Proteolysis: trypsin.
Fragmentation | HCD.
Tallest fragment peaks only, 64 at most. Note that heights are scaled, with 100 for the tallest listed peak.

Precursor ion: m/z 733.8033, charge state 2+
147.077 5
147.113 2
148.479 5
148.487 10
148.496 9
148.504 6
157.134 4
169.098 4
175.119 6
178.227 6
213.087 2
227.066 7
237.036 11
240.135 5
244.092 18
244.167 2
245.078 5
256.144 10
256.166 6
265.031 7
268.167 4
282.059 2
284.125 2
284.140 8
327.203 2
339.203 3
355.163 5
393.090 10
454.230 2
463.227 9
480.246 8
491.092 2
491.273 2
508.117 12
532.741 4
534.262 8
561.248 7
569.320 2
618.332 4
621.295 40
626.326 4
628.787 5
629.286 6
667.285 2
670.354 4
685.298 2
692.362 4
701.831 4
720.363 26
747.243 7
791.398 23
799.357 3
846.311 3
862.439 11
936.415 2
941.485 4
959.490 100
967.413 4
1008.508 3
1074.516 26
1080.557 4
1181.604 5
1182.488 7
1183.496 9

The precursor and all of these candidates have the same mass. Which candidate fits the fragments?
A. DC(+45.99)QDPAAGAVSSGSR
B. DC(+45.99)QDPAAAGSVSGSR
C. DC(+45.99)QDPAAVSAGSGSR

DC(+45.99)QDPAAVSAGSGSR, option C. b and y ions matched to peaks: 11 for A, 11 for B and 15 for C.

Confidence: secure, 99%
Labelled peaks: 175.119 [y1 +R]; 463.227 [y5]; 534.262 [y6 +A]; 621.295 [y7 +S]; 720.363 [y8 +V]; 791.398 [y9 +A]; 862.439 [y10 +A]; 959.490 [y11 +P]; 480.246 [y11(2+)]; 1074.516 [y12 +D]; 265.031 [b2 +DC(+45.99)]; 393.090 [b3 +Q]; 508.117 [b4 +D]; 747.243 [b7 +PAA]; 846.311 [b8 +V]; 941.485 [y11-H2O]; 667.285 [y14-H2O(2+)]; 491.092 [b4-NH3]; 237.036 [a2]; 169.098 [int(PA)]; 213.087 [int(DP)]; 240.135 [int(PAA)]; 244.092 [int(QD)]; 284.125 [int(DPA)]; 339.203 [int(PAAV)]; 355.163 [int(DPAA)]